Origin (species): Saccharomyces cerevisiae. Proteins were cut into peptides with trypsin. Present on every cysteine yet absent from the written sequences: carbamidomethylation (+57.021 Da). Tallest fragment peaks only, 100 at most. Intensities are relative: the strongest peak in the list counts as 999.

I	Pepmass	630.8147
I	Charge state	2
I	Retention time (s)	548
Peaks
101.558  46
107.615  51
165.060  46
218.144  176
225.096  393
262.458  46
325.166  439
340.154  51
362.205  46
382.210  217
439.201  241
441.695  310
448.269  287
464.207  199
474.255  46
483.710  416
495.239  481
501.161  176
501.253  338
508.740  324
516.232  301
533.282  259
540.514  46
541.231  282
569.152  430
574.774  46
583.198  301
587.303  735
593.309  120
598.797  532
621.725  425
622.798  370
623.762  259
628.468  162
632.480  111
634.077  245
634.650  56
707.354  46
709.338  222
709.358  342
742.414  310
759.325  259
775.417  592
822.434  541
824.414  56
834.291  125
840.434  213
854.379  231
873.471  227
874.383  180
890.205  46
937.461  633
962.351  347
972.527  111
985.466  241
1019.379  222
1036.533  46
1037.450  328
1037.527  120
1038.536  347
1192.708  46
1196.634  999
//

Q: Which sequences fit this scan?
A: SHVDINM[+15.9949]STIK
Estimated probability: 99%

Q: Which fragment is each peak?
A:
* 225.096 = b2
* 439.201 = b4
* 441.695 = b8-18^2+
* 448.269 = y4
* 587.303 = y10^2+
* 709.358 = y6
* 822.434 = y7
* 873.471 = y8-64
* 937.461 = y8
* 972.527 = y9-64
* 1036.533 = y9

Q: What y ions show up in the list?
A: y4, y6, y7, y8, y9 and y10.

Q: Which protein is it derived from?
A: rRNA biogenesis protein RRP5 (RRP5, Q05022), residues 1076 to 1086.